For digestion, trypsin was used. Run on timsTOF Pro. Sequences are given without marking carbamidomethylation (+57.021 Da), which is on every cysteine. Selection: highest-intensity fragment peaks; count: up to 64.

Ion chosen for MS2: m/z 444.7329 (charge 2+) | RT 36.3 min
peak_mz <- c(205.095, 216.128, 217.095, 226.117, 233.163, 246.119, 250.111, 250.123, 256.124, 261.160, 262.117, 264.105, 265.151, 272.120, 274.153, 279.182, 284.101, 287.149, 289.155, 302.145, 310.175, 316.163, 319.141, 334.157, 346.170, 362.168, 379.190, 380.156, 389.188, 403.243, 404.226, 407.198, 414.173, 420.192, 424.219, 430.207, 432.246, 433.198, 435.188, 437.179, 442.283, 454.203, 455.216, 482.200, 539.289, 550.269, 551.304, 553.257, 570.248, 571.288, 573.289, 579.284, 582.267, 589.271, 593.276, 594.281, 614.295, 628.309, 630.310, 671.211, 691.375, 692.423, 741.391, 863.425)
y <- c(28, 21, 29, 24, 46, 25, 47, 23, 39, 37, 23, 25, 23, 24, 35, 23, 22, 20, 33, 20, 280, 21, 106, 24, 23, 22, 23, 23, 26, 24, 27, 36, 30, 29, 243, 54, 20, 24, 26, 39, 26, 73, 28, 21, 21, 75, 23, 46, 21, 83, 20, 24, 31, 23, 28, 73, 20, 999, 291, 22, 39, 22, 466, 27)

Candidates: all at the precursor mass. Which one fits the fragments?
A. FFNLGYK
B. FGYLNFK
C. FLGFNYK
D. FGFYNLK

Best fit: C
Ion matches (b and y): 3 for A, 3 for B, 6 for C and 2 for D.

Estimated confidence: confident
Peak identities:
- 628.31: y5
- 741.39: y6
- 310.18: y2
- 424.22: y3
- 319.14: internal GFN
- 571.29: y4
- 233.16: a2
- 261.16: b2
- 205.10: internal GF
- 262.12: internal FN
- 482.20: internal GFNY